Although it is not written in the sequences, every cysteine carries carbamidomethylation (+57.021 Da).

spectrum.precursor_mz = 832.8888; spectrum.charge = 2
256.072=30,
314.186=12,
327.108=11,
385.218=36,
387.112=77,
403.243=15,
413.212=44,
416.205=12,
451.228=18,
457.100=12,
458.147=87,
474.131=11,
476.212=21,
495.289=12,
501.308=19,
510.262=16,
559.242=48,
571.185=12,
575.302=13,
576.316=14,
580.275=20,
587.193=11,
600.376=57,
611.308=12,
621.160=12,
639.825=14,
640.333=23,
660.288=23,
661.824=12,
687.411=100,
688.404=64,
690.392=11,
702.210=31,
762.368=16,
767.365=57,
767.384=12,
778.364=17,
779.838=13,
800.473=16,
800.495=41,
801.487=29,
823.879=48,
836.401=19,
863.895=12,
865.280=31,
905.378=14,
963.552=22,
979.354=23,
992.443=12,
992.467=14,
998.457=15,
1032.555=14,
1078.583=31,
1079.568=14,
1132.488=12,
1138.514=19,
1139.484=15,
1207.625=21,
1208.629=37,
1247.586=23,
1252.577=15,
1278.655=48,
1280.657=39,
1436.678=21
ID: unknown

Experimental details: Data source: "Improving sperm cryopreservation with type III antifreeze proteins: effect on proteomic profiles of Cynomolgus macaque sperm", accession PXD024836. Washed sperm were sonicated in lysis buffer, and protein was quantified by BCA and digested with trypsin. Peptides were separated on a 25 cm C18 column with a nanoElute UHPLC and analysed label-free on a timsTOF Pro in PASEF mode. Conditions of this sample: organism: Macaca fascicularis; material: sperm. Proteins were cut into peptides with trypsin. Acquisition instrument: timsTOF Pro.